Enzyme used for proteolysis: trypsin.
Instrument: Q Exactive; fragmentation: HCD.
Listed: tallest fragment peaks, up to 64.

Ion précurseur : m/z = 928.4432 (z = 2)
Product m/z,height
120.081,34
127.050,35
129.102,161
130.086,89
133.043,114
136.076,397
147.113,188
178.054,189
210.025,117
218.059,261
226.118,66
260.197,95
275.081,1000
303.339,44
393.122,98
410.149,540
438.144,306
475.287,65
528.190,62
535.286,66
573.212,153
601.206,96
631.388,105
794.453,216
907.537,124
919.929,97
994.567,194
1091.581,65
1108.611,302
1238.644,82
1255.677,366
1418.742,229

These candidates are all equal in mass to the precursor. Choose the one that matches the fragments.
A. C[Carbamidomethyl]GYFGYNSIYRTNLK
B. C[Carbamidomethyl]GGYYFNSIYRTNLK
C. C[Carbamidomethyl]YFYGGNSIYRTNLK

Candidate B. Tally of matched b and y ions: 10 for A, 14 for B and 8 for C.

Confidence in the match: 0.99
Fragment ions: 120.08 (imm. F) | 129.10 (y(1)-H2O) | 130.09 (y(1)-NH3) | 133.04 (a(1)) | 136.08 (imm. Y) | 147.11 (y(1)) | 218.06 (b(2)) | 260.20 (y(2)) | 275.08 (b(3)) | 410.15 (a(4)) | 438.14 (b(4)) | 475.29 (y(4)) | 573.21 (a(5)) | 601.21 (b(5)) | 631.39 (y(5)) | 794.45 (y(6)) | 907.54 (y(7)) | 919.93 (precursor-NH3++) | 994.57 (y(8)) | 1091.58 (y(9)-NH3) | 1108.61 (y(9)) | 1238.64 (y(10)-NH3) | 1255.68 (y(10)) | 1418.74 (y(11))